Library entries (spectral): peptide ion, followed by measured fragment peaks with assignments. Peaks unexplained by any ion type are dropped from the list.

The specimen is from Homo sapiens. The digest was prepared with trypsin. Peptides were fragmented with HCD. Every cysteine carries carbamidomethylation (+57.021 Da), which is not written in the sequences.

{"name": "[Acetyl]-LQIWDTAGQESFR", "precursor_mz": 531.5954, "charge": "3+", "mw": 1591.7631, "Mz": [101.072,102.056,120.081,128.107,129.066,158.093,159.092,175.119,186.088,242.150,266.150,284.160,324.660,397.245,409.220,520.251,538.262,649.294,666.322,706.317,723.342,794.378], "int": [13,10,60,50,19,12,21,53,16,11,26,100,11,29,48,10,47,13,18,15,76,16], "ion": ["imm(Q)","imm(E)","imm(F)","a1","internal AG","y1-NH3","imm(W)","y1","internal GQ","internal QI","b2-H2O","b2","y5-H2O^2","b3","y3","y4-H2O","y4","y5-NH3","y5","y6-NH3","y6","y7"]}
Estimated confidence: 99%

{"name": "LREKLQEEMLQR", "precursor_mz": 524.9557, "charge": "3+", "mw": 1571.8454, "Mz": [101.071,102.055,104.053,158.092,175.119,253.165,286.151,303.177,311.704,320.711,371.237,399.235,416.261,519.281,527.331,547.301,658.328,676.343,787.376,805.385,916.417,933.452], "int": [41,29,25,17,100,26,26,30,36,16,15,36,80,20,48,73,15,67,19,63,22,17], "ion": ["imm(Q)","imm(E)","imm(M)","y1-NH3","y1","b2-NH3","y2-NH3","y2","b5-H2O^2","b5^2","a3","b3","y3","precursor-NH3^3","b4","y4","y5-H2O","y5","y6-H2O","y6","y7-NH3","y7"]}
Estimated confidence: 99%

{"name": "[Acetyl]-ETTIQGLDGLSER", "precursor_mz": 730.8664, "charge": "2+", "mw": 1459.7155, "Mz": [171.113,175.119,187.144,215.139,255.098,273.108,356.145,374.154,391.193,561.299,676.326,789.415,846.431,956.478,974.490,1087.574,1188.623,1189.625], "int": [12,41,19,14,24,12,58,19,14,70,25,12,100,14,50,21,17,19], "ion": ["internal GL","y1","internal TI-CO","internal TI","b2-H2O","b2","b3-H2O","b3","y3","y5","y6","y7","y8","y9-H2O","y9","y10","y11","y11 M+1"]}
Estimated confidence: 99%